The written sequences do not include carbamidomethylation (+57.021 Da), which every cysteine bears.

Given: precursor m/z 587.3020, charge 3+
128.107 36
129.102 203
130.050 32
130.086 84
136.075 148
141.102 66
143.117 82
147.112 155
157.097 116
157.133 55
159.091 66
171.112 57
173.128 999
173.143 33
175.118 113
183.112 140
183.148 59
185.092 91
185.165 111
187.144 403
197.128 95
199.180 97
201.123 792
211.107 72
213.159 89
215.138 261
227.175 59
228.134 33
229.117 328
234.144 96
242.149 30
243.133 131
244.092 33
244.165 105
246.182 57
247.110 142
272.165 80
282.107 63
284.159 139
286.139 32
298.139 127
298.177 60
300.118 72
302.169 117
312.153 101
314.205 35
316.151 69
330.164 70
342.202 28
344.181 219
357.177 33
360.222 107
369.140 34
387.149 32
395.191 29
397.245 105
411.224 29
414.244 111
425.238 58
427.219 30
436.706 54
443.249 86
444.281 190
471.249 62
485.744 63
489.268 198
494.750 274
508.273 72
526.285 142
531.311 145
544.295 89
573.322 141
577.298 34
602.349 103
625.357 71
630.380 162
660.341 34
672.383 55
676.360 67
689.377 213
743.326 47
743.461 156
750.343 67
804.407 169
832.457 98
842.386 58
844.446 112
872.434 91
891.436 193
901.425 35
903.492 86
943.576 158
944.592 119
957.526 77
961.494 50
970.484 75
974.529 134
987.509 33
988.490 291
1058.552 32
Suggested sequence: TVTLEVEPSDSIENVK
How sure: almost certain
Next best: n/a
Calculated monoisotopic mass: 1758.8887 Da; Mass error: -2.6 ppm; Bond coverage: 12 of 15; From protein: Ubiquitin-like domain-containing protein (PANT1444_LOCUS7827, A0A7S0HKS1); Organism: Phaeocystis antarctica; Neutral mass: 1758.884 Da; Stretches of unproven order: T1-V2, L4-E5, V6-E7
Peak annotations: {"129.102": "y1-H2O", "130.086": "y1-NH3", "147.112": "y1", "157.097": "internal PS-CO", "173.128": "a2", "183.112": "b2-H2O", "185.092": "internal PS", "187.144": "internal TL-CO", "197.128": "internal TL-H2O", "201.123": "b2", "211.107": "internal EV-H2O", "215.138": "internal TL", "229.117": "internal EV", "243.133": "internal LE", "244.092": "internal EN", "246.182": "y2", "282.107": "internal PSD-H2O", "284.159": "b3-H2O", "298.139": "internal DSI-H2O", "300.118": "internal PSD", "302.169": "b3", "312.153": "internal SIE-H2O", "314.205": "internal VTL", "316.151": "internal DSI", "330.164": "internal SIE", "342.202": "internal LEV", "344.181": "internal TLE", "357.177": "internal IEN", "360.222": "y3", "387.149": "internal PSDS", "397.245": "b4-H2O", "443.249": "internal VTLE", "471.249": "y4-H2O", "485.744": "y9-H2O²⁺", "489.268": "y4", "494.750": "y9²⁺", "526.285": "b5-H2O", "544.295": "b5", "602.349": "y5", "625.357": "b6-H2O", "689.377": "y6", "804.407": "y7", "891.436": "y8", "970.484": "y9-H2O", "988.490": "y9"}
Looks chimeric with: SIAAGVVEGFPK, 2+, precursor 587.83. Ions: y2 244.165, y5 577.298, y6 676.360, y8 832.457, y9 903.492, y10 974.529

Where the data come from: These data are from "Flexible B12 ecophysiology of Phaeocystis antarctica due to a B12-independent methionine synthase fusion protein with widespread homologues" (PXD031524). Taxonomy: Phaeocystis antarctica. The digesting enzyme was trypsin. The instrument in this experiment was Q Exactive.